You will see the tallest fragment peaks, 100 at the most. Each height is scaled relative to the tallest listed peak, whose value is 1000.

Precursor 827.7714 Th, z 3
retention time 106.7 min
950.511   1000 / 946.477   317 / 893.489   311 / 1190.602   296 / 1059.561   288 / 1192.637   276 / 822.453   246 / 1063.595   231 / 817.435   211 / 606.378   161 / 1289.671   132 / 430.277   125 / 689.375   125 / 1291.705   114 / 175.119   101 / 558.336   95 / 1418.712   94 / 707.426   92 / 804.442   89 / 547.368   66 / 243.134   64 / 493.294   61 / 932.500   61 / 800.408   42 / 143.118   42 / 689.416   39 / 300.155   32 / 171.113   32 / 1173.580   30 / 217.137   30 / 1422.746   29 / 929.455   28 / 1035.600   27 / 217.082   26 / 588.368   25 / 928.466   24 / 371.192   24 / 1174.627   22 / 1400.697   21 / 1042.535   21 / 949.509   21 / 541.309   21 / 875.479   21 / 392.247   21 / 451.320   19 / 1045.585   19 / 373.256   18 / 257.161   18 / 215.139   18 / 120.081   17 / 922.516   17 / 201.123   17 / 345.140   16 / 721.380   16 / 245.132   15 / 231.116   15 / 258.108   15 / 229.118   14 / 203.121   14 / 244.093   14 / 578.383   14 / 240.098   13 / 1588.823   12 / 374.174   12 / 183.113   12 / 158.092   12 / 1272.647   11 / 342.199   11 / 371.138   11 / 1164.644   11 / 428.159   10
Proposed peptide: (+304.21)-STITDAGLEVMLEQMQGVVR (confidence 99%)
Modifications: a TMTpro tag on the N-terminus; Molecular formula: C99[13C]7H182N26[15N]2O35S2; Mass error: -0.6 ppm; Intensity explained: 97%; Taxon: Rattus norvegicus; Residues whose order the peaks leave open: none
Explained peaks:
b7: 950.511
y8: 946.477
b6: 893.489
y10: 1190.602
y9: 1059.561
b9: 1192.637
b5: 822.453
b8: 1063.595
y7: 817.435
b3: 606.378
y11: 1289.671
y4: 430.277
y6: 689.375
b10: 1291.705
y1: 175.119
y5: 558.336
y12: 1418.712
b4: 707.426
b5-H2O: 804.442
int LE: 243.134
b2: 493.294
b7-H2O: 932.500
y7-NH3: 800.408
int GL-CO: 143.118
b4-H2O: 689.416
int GLE: 300.155
int GL: 171.113
y10-NH3: 1173.580
int ML-CO: 217.137
b11: 1422.746
y8-NH3: 929.455
a8: 1035.600
int TD: 217.082
b3-H2O: 588.368
y8-H2O: 928.466
int LEQ: 371.192
b9-H2O: 1174.627
y12-H2O: 1400.697
y9-NH3: 1042.535
y5-NH3: 541.309
b6-H2O: 875.479
b1: 392.247
b8-H2O: 1045.585
y3: 373.256
y2-NH3: 257.161
int TI: 215.139
a7: 922.516
int EV-CO: 201.123
int TDAG: 345.140
int ML: 245.132
int VM: 231.116
int EQ: 258.108
int EV: 229.118
int VM-CO: 203.121
int DAG: 244.093
a3: 578.383
int EQ-H2O: 240.098
y14: 1588.823
int MLE: 374.174
y1-NH3: 158.092
y11-NH3: 1272.647
int LEV: 342.199
a9: 1164.644

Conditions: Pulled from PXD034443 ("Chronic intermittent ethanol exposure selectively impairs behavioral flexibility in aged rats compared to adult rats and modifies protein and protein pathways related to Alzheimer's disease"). Sampled organism(s): Rattus norvegicus. Sample details: material: hippocampus; time: young adult (8 weeks old at start); tmt mix: ethanol gavage and water gavage rats; fraction: 5. Enzyme used for proteolysis: trypsin. Instrument | Q Exactive HF.